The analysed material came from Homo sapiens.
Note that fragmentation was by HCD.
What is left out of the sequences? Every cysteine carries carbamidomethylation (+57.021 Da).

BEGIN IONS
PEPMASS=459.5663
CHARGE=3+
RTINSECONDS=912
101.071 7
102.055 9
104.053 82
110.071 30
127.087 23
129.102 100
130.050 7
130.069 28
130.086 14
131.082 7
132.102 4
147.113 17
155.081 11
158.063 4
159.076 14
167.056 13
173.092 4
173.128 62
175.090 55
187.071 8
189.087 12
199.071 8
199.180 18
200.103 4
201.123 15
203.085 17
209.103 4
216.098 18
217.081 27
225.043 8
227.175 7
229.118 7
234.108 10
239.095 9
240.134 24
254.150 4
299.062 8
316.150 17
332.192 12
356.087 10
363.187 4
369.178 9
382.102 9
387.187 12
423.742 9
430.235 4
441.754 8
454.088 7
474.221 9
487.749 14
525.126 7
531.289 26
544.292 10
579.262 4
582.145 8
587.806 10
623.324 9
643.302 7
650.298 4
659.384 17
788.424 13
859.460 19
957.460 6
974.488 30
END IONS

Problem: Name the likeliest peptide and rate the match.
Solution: MASLDAEKAQGQK (near certain, 99%)

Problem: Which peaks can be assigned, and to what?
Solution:
- y1, 147.11
- y3, 332.19
- y5, 531.29
- y6, 659.38
- y7, 788.42
- y8, 859.46
- y8++, 430.24
- y9, 974.49
- y9++, 487.75
- y10++, 544.29
- y11++, 587.81
- y12++, 623.32
- b2, 203.09
- y1-H2O, 129.10
- y1-NH3, 130.09
- y9-NH3, 957.46
- a2, 175.09
- int(SLD), 316.15
- int(ASLD), 387.19
- immonium Q, 101.07
- immonium E, 102.06
- immonium M, 104.05

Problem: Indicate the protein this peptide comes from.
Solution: Bone marrow stromal antigen 2 (BST2, Q10589), residues 99 to 111.